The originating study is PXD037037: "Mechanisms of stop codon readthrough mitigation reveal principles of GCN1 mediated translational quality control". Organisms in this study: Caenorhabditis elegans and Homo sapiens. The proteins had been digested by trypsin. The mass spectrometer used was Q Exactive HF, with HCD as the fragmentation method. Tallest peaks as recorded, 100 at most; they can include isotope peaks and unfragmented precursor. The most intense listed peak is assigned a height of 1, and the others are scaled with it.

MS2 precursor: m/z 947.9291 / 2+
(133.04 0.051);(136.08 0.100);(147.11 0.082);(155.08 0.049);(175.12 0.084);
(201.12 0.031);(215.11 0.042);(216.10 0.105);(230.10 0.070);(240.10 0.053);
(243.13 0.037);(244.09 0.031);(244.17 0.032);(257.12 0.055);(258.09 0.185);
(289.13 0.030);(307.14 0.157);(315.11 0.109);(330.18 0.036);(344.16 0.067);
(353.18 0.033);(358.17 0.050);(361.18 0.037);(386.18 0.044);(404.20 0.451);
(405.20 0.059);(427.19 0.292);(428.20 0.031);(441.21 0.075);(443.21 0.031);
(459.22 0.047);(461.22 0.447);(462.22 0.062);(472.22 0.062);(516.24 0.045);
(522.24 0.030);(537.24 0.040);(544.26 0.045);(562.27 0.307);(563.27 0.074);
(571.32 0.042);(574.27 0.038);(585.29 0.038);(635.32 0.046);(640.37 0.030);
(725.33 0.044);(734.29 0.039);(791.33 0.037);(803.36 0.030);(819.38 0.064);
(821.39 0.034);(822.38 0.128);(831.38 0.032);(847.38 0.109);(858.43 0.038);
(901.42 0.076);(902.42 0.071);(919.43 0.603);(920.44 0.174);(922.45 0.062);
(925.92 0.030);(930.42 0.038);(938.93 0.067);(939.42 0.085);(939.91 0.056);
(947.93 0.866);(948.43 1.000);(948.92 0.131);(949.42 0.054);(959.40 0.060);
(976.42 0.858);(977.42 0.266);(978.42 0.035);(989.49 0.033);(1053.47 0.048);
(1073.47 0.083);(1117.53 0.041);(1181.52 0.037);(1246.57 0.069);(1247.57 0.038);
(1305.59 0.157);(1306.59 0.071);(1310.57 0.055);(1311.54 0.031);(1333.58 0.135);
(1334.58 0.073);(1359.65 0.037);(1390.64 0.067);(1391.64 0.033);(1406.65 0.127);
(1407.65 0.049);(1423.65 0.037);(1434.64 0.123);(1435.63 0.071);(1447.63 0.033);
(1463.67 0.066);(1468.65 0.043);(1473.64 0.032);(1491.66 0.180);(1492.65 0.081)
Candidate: SQQQLEQMTADLAM[Oxidation]ER
Reliability: strong, 90%
Modified residues: oxidation on M14
Formula: C75H127N23O30S2
Calculated mass: 1893.8561 Da
Precursor error: -6.5 ppm
Intensity explained: 13%
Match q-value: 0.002
Organism: Caenorhabditis elegans
Measured neutral mass: 1893.844 Da
Order not shown by the fragments: S1-Q2, A10-D11, A13-E15
Labelled peaks: y12-NH3 (1406.65) | b2 (216.10) | precursor-NH3²⁺ (939.42) | y1 (175.12) | y11-CH4SO (1246.57) | precursor-H2O²⁺ (938.93) | b3 (344.16) | y8 (922.45) | b4 (472.22) | y11 (1310.57) | y12-NH3 iso1 (1407.65) | y9 (1053.47) | y5 (635.32) | y5-CH4SO (571.32) | y10-CH4SO (1117.53) | y8-CH4SO (858.43) | b5 (585.29) | y11-CH4SO iso1 (1247.57) | y12-CH4SO (1359.65) | y12 (1423.65) | y10 (1181.52) | y7 (821.39) | y14-H2O²⁺ (831.38) | y4 (522.24) | y7-H2O (803.36)